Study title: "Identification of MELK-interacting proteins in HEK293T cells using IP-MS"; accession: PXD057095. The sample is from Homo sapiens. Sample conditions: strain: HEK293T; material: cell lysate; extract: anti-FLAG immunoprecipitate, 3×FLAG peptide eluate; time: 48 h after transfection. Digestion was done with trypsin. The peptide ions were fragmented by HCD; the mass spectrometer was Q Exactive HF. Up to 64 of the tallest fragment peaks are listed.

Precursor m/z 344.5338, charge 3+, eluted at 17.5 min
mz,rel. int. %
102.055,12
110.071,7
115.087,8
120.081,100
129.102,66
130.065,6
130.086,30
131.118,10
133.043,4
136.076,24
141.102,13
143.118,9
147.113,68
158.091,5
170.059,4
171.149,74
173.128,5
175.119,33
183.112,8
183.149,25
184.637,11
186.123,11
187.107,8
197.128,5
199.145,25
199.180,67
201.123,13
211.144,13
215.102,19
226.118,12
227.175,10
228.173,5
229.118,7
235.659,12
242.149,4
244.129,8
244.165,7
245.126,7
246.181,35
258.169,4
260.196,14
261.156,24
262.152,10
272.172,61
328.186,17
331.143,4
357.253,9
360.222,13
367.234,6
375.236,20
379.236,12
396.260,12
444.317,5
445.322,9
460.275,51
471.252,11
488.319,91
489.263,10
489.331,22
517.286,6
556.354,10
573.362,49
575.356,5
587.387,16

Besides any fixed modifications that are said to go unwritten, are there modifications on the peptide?
Modifications to report: none.

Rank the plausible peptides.
GKPIFEVNK
Chance of being right: 99%

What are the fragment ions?
102.055 [imm. E], 120.081 [imm. F], 129.102 [y1-H2O], 130.086 [y1-NH3], 147.113 [y1], 186.123 [b2], 244.129 [y2-NH3], 261.156 [y2], 272.172 [b5^2], 360.222 [y3], 379.236 [b4-NH3], 396.260 [b4], 471.252 [y4-H2O], 489.263 [y4]